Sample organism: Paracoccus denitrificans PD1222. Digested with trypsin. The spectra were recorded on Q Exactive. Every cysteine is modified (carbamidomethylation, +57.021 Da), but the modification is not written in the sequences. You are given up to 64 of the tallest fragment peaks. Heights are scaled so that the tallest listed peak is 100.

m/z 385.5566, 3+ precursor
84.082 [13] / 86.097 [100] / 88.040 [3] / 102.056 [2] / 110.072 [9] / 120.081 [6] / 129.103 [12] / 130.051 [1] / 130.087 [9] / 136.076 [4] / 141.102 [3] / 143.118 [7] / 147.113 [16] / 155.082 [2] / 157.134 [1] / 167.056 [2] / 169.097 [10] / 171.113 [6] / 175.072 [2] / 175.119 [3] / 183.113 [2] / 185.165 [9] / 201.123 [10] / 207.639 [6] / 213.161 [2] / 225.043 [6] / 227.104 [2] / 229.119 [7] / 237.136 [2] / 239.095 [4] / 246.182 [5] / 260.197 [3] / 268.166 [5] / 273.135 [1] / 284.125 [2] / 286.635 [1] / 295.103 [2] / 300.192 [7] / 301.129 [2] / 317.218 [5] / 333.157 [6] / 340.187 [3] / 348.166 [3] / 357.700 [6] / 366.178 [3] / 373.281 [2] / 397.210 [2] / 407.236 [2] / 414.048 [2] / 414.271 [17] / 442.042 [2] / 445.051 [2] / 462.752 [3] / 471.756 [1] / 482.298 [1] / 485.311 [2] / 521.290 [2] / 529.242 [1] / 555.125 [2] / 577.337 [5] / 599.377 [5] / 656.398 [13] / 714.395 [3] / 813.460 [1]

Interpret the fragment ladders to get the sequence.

The precursor sits at m/z 385.5566 with charge 3+, so the neutral mass is 1153.648 Da.

Take water plus a proton (19.018) as the start and read the y series from the C-terminus:
y1 147.113: +128.095 = K
y2 260.197: +113.084 = L/I
y3 317.218: +57.021 = G
y4 414.271: +97.053 = P
y5 577.337: +163.066 = Y
y6 714.395: +137.058 = H
y7 813.460: +99.065 = V
Last y ion to whole peptide (MH+): 341.20 = a gap that this step does not resolve

Combined: <341.20>VHYPGLK. These steps give only the mass of each gap. I and L are not distinguished.

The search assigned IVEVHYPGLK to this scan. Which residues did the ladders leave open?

341.20 = IVE (calculated 341.195)
Its calculated mass is 1153.650 Da, and the precursor gives 1153.648.

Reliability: near certain
Fragment assignments: 86.097 imm. L/I, 414.271 y_4, 147.113 y_1, 84.082 imm. K-NH3, 129.103 y_1-H2O, 201.123 int(VE-CO), 110.072 imm. H, 130.087 y_1-NH3, 185.165 a_2, 143.118 int(GL-CO), 229.119 int(VE), 300.192 y_3-NH3, 357.700 y_6 2+, 207.639 y_4 2+, 171.113 int(GL), 268.166 int(PGL), 317.218 y_3, 577.337 y_5, 136.076 imm. Y, 462.752 y_8-H2O 2+, 260.197 y_2, 348.166 int(EVH-H2O), 366.178 int(EVH), 714.395 y_6, 155.082 int(PG), 407.236 y_7 2+, 521.290 y_9 2+, 301.129 int(HY), 213.161 b_2, 237.136 int(VH), 102.056 imm. E, 813.460 y_7, 529.242 int(EVHY), 471.756 y_8 2+, 273.135 int(HY-CO)